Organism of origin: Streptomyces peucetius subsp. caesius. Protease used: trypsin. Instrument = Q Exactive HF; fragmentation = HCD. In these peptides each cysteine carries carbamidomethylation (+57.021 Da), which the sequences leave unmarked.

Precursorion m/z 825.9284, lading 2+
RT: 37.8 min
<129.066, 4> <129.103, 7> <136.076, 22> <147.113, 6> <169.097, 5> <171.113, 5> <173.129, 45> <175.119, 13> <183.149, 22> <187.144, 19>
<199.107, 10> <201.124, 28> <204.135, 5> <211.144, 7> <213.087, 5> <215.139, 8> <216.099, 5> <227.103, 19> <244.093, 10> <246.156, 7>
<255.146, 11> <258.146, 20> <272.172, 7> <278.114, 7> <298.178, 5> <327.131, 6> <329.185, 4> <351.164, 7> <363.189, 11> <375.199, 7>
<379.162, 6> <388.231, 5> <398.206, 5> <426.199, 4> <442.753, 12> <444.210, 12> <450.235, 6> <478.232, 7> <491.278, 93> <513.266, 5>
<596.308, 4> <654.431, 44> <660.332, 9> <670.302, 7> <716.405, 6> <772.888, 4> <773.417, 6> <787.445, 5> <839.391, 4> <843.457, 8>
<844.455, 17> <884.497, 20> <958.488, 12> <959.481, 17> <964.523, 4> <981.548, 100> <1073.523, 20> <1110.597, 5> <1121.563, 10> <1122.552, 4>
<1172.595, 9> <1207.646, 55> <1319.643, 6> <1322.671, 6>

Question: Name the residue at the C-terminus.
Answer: Arginine, i.e. R.

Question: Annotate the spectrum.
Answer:
mz,ion
175.119,y1 +R
246.156,y2 +A
388.231,y4 +AA
716.405,y8
787.445,y9 +A
884.497,y10 +P
442.753,y10++
981.548,y11 +P
491.278,y11++
1110.597,y12 +E
1207.646,y13 +P
1322.671,y14 +D
201.124,b2 +SL
258.146,b3 +G
329.185,b4 +A
444.210,b5 +D
670.302,b7 +PE
964.523,y11-NH3
426.199,b5-H2O
173.129,a2
129.066,int. GA
169.097,int. PA
171.113,int. LG
199.107,int. PE-CO
213.087,int. DP
216.099,int. AGS
227.103,int. PE
244.093,int. GAD

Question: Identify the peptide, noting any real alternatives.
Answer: SLGADPEPPAGSALAAAR - almost certain
Looks chimeric with: VTGGYVNNALAVDEAR/2 at m/z 824.92, with y3 375.199, b5 478.232, y6 660.332, y7 773.417, y8 844.455